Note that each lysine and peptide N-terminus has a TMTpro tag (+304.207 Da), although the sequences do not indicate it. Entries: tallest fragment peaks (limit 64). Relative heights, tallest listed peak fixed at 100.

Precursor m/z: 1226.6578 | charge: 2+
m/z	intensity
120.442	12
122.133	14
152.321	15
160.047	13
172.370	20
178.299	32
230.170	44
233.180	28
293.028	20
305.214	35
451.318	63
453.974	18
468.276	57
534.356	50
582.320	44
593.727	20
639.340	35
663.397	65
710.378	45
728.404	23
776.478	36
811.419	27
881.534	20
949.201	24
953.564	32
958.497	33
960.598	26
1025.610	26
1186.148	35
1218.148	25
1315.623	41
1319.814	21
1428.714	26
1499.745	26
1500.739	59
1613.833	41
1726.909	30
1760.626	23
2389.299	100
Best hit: YNGATFQNDIALIEM(+15.99)K
Estimated confidence: 0.99
Could also be: none found
Modifications: oxidation on M15; Calculated mass: 2451.2965 Da; Precursor error: +1.9 ppm; Explained intensity: 51%; Bonds covered: 10 of 15; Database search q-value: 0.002; From protein: Complement factor I (Cfi, Q61129); Position in protein: 441-456; Organism: Mus musculus; Observed mass: 2451.301 Da; Order taken from the database: Q7-D9, L12-M15
Peak labels:
ion	m/z
cleaved tag	305.214
y1	451.318
b1	468.276
y2-CH4SO	534.356
b2	582.320
b3	639.340
y3-CH4SO	663.397
b4	710.378
y4-CH4SO	776.478
b5	811.419
y5	953.564
b6	958.497
y6-CH4SO	960.598
parent-NH3++	1218.148
b9	1315.623
b10	1428.714
b11	1499.745

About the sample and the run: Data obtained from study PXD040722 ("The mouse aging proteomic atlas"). The analysed material came from Mus musculus. Sample conditions: strain: C57BL/6J; genotype: wild type; mixed in run: ages 6, 15, 24 and 30 months. The protease here was trypsin. The spectra were recorded on Orbitrap Fusion Lumos.